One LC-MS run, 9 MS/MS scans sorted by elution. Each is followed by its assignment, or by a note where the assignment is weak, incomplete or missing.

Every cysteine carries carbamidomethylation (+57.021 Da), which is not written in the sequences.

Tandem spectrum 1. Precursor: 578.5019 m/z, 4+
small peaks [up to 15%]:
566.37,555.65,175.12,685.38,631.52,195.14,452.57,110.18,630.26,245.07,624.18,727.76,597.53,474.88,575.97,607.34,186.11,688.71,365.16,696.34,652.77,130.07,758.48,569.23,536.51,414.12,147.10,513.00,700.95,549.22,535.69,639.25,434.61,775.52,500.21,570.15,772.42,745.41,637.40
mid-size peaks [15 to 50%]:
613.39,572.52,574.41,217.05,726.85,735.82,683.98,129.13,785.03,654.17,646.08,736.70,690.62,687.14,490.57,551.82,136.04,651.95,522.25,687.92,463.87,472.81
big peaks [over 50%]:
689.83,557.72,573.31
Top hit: unidentified

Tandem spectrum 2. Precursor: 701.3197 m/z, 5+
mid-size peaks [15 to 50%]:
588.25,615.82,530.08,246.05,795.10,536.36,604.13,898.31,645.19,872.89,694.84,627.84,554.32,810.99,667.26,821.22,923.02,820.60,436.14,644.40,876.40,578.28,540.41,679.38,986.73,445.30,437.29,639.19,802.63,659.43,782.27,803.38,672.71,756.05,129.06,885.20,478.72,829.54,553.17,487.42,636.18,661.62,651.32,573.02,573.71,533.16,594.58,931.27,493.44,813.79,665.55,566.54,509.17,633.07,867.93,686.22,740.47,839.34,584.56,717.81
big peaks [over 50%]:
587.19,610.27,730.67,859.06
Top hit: unidentified

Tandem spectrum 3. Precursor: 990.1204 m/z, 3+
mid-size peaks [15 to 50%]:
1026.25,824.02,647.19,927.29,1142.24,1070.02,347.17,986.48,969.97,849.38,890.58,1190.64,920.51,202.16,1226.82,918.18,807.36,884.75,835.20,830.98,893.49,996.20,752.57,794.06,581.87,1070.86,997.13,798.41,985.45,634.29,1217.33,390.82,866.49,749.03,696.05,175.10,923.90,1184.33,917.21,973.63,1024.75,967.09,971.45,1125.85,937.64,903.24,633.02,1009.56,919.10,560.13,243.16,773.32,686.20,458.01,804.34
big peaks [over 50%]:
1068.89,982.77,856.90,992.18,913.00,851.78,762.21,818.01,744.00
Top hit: no reliable match

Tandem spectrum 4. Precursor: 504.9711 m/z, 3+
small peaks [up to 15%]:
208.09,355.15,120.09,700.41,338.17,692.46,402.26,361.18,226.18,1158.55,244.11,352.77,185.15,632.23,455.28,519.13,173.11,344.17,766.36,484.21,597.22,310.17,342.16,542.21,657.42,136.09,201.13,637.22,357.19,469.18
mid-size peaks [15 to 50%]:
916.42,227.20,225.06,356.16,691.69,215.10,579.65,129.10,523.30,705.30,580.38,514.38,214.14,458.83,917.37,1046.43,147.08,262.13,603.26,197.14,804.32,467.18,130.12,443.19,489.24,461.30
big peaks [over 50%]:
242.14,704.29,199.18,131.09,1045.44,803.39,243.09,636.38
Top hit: no confident match

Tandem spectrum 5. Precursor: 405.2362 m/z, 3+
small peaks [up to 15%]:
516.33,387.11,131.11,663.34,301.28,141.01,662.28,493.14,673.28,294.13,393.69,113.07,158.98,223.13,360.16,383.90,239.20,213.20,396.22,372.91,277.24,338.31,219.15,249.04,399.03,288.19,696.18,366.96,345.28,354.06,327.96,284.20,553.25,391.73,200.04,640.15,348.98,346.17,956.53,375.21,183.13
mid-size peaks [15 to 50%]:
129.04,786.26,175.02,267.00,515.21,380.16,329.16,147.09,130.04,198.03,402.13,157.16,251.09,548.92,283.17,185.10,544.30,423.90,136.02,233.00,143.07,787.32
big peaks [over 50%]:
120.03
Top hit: unknown

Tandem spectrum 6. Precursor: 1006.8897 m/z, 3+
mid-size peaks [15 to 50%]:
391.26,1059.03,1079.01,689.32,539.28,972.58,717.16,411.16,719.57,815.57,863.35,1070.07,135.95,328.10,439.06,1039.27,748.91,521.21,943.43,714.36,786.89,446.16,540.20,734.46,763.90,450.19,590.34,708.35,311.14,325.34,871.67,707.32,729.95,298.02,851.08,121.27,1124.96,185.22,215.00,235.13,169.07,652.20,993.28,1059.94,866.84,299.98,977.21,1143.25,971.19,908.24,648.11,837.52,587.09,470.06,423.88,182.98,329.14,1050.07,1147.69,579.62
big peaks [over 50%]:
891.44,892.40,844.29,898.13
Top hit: none found

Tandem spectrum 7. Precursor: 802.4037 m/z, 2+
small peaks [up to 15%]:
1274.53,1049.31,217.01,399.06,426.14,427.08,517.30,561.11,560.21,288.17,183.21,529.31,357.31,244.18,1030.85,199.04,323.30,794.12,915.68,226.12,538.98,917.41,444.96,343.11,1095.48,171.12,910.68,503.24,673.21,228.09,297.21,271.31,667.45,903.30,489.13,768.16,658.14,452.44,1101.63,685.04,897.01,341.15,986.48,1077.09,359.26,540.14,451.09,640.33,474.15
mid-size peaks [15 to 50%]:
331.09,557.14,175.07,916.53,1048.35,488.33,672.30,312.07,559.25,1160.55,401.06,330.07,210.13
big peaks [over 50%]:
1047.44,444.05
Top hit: LNM(ox)QGAEERDIRR - fair
Matched peaks: 175.07 is y1; 210.13 is b2-H2O; 228.09 is b2; 331.09 is y2; 426.14 is y3-H2O; 444.05 is y3; 444.96 is y3 isotope; 503.24 is b4; 559.25 is y4; 1101.63 is y9; 1160.55 is b10

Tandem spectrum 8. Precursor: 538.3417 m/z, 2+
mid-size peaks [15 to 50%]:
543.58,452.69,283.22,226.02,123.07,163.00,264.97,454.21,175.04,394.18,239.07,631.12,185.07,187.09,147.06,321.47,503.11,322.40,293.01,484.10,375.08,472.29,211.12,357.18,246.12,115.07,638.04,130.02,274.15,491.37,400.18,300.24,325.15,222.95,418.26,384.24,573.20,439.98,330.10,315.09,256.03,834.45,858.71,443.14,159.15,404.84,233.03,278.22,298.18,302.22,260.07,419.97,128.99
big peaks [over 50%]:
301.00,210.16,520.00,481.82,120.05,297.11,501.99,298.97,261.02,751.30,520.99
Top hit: unknown

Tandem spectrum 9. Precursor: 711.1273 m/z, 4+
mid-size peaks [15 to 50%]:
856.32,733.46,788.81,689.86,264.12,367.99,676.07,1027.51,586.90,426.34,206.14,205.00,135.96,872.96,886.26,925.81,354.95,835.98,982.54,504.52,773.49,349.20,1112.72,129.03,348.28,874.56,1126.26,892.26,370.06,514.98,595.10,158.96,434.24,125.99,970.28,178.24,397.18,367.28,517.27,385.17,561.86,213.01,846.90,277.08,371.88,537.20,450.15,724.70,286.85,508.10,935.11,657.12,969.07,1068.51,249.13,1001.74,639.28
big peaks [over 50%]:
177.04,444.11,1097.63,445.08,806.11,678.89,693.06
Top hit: not identified

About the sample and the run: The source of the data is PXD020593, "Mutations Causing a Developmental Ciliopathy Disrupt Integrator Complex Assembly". Species listed for the study: Drosophila melanogaster and Homo sapiens. Sample conditions: strain: S2. The protease used was trypsin. The experiment used Orbitrap Fusion as its mass spectrometer. Fragment m/z values are accurate only to about 0.5.